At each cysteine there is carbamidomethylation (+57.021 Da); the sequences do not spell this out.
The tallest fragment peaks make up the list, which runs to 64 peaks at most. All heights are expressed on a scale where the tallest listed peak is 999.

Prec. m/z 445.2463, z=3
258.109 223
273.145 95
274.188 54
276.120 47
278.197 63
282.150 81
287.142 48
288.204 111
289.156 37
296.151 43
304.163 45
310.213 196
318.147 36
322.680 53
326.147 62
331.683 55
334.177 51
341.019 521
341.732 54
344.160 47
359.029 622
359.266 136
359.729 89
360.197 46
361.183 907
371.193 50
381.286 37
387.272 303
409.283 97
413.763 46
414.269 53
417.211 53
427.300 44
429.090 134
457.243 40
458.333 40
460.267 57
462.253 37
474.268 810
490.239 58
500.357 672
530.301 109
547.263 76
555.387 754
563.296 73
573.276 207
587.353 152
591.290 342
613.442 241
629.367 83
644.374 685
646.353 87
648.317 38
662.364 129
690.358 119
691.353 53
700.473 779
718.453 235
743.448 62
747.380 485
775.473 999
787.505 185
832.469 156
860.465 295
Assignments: 304.163: y2, 361.183: y3, 474.268: y4, 587.353: y5, 644.374: y6, 743.448: y7, 490.239: b4, 591.290: b5, 296.151: b5++, 690.358: b6, 747.380: b7, 860.465: b8, 344.160: y3-NH3, 457.243: y4-NH3, 326.147: b3-NH3, 573.276: b5-H2O, 287.142: b5-H2O++, 563.296: a5, 662.364: a6, 832.469: a8
Likeliest peptide: GREFTVGLLGER
Probability correct: 0.99
Other candidates: -
PTMs: none | Monoisotopic mass: 1332.7150 Da | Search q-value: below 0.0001 | Protein match: D-alanine-D-alanine ligase family protein (MXAN_4097, Q1D4Z8) | Residues: 539-550 | Taxon: Myxococcus xanthus | Measured neutral mass: 1332.717 Da | Residues the ladder does not order: G1-F4, E11-R12
Likely interfering peptide: TSSILVLR [z=2] - 276.120: b3, 288.204: y2, 387.272: y3, 500.357: y4, 613.442: y5, 700.473: y6, 787.505: y7

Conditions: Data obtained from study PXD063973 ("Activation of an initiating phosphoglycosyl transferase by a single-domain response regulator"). This one is from Myxococcus xanthus DK 1622. Sample conditions: strain: DK1622 background; material: cells. The sample was digested using trypsin. Instrument = Orbitrap Exploris 480; fragmentation = HCD.